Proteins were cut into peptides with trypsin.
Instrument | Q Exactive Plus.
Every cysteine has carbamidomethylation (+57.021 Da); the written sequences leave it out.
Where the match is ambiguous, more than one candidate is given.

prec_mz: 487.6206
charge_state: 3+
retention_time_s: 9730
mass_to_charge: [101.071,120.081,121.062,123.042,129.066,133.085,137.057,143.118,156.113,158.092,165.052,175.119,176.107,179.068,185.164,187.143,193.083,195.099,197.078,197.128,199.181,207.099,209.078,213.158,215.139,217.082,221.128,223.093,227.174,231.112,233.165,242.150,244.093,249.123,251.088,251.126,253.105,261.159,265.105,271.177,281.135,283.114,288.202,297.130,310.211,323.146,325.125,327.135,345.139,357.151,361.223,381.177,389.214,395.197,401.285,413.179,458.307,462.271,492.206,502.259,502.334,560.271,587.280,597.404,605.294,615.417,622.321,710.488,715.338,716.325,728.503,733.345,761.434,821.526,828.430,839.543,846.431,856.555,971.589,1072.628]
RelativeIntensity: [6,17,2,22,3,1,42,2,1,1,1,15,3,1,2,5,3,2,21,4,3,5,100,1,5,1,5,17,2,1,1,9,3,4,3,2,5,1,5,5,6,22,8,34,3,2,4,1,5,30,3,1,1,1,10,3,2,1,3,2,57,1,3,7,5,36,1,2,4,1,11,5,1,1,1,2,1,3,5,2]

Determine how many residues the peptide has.
A total of 13 residues.

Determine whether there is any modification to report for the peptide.
No, none.

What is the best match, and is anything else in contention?
1. AGIFTDQLLTLLR (prob. 99%)

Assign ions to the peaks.
101.071 = a2; 120.081 = imm F; 129.066 = b2; 158.092 = y1-NH3; 175.119 = y1; 242.150 = b3; 271.177 = y2-NH3; 288.202 = y2; 345.139 = int(TDQ); 361.223 = a4; 389.214 = b4; 401.285 = y3; 492.206 = int(FTDQ); 502.334 = y4; 587.280 = b6-H2O; 597.404 = y5-H2O; 605.294 = b6; 615.417 = y5; 710.488 = y6-H2O; 715.338 = b7-H2O; 716.325 = b7-NH3; 728.503 = y6; 733.345 = b7; 828.430 = b8-H2O; 839.543 = y7-NH3; 846.431 = b8; 856.555 = y7; 971.589 = y8; 1072.628 = y9

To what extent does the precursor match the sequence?
The expected m/z is 487.6206, making the error +0.1 ppm.

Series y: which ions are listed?
y1, y2, y3, y4, y5, y6, y7, y8 and y9.

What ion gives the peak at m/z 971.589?
The ion observed at m/z 971.589 is y8. It represents the last 8 residues (DQLLTLLR), charge 1+.

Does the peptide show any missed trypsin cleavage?
No.